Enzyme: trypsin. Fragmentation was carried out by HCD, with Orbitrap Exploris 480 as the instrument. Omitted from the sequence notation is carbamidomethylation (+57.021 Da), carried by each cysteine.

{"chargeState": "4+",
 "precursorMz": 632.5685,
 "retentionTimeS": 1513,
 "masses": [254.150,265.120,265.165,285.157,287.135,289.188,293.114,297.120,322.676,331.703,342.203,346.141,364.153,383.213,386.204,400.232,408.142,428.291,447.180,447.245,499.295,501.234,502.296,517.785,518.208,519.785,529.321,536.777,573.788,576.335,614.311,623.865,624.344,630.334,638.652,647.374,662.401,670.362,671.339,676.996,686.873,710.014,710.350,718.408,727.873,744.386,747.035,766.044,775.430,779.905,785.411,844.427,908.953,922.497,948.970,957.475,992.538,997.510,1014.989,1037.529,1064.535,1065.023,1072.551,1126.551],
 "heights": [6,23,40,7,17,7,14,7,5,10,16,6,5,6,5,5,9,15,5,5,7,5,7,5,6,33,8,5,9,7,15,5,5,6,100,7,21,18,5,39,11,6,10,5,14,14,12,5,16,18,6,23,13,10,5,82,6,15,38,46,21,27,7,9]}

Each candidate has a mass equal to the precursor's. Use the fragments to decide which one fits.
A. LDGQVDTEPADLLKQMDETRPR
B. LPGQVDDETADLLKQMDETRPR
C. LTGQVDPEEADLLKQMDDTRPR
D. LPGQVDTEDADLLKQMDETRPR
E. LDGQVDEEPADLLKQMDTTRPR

C, namely LTGQVDPEEADLLKQMDDTRPR. Compare the matched b and y ions: 2 for A, 2 for B, 18 for C, 4 for D and 2 for E.

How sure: high
Interpreted peaks: 638.652 -> y16+++ | 957.475 -> y16++ | 265.165 -> y4++ | 676.996 -> y17+++ | 1014.989 -> y17++ | 844.427 -> y14++ | 1064.535 -> y18++ | 779.905 -> y13++ | 287.135 -> int. TGQ | 342.203 -> int. DLL | 614.311 -> b6 | 744.386 -> y12++ | 908.953 -> y15++ | 686.873 -> y11++ | 710.350 -> y18+++ 13C | 573.788 -> y9++ | 529.321 -> y4 | 285.157 -> int. GQV | 499.295 -> b5 | 710.014 -> y18+++ | 254.150 -> b3-H2O | 630.334 -> y10++ | 386.204 -> int. TGQV | 948.970 -> y16-NH3++ | 501.234 -> y8-NH3++ | 322.676 -> y5++